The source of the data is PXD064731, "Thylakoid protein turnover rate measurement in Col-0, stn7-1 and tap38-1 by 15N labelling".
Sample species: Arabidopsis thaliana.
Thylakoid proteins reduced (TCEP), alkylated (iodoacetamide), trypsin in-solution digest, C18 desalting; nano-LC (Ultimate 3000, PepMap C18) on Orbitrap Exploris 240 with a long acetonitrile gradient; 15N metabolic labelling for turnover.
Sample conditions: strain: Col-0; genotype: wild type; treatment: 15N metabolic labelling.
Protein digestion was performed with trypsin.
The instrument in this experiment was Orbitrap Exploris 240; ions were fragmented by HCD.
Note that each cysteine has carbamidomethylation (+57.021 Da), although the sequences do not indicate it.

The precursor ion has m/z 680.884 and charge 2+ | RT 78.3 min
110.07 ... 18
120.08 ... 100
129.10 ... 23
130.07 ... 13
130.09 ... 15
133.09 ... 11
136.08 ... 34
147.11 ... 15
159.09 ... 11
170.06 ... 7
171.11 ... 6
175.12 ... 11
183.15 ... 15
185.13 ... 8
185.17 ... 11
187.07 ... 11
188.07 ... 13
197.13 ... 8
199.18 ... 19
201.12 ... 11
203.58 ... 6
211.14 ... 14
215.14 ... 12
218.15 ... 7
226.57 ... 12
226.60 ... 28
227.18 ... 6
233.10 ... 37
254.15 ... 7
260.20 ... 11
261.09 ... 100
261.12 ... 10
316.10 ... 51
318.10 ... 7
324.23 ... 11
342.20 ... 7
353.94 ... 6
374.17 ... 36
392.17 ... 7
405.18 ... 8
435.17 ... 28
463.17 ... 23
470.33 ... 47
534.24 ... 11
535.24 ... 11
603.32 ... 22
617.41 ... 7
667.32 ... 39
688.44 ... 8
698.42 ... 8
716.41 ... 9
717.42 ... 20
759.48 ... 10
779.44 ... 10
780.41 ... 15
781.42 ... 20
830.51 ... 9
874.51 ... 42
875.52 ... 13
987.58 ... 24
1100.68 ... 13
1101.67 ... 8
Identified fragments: 120.08 -> imm F, 129.10 -> y1-18, 130.09 -> y1-17, 147.11 -> y1, 183.15 -> int. PL-28, 187.07 -> int. DA, 199.18 -> int. LI-28, 211.14 -> int. PL, 227.18 -> int. LI, 233.10 -> a2, 260.20 -> y2, 261.09 -> b2, 374.17 -> b3, 405.18 -> int. DAAF, 470.33 -> y4, 617.41 -> y5, 688.44 -> y6, 759.48 -> y7, 874.51 -> y8, 987.58 -> y9, 1100.68 -> y10
Assignment: MELIDAAFPLLK
Certainty: firm
Matched intensity: 49% | Bond coverage: 9 of 11 | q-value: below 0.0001 | Precursor neutral mass: 1359.753 Da